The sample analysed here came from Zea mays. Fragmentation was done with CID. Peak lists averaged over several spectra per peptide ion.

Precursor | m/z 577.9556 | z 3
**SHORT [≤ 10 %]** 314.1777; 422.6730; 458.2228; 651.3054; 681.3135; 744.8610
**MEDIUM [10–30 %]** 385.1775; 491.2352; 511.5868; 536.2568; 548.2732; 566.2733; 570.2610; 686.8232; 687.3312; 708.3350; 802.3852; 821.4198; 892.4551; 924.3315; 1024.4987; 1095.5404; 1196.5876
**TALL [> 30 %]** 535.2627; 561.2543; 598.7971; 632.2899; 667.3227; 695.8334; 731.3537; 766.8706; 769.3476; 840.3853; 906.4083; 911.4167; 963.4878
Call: GAAAAGHTALAAHAEEQR, 0.99
Modifications: none | Molecular formula: C71H114N26O25 | Calculated monoisotopic mass: 1730.8448 Da | Intensity explained: 82% | Order not shown by the fragments: G1-A2, E15-R18
Annotation:
632.29 y5
731.35 y14^2+
695.83 y13^2+
769.35 y6
911.42 y8
561.25 y4
667.32 y12^2+
840.39 y7
535.26 y16^3+
598.80 y11^2+
963.49 b12
766.87 y15^2+
802.39 y16^2+
1095.54 y10
892.46 b11
511.59 y15^3+
536.26 b7
687.33 y13-17^2+
1024.50 y9
548.27 y10^2+
821.42 b10
686.82 y13-18^2+
385.18 y6^2+
708.34 b9
1196.59 y11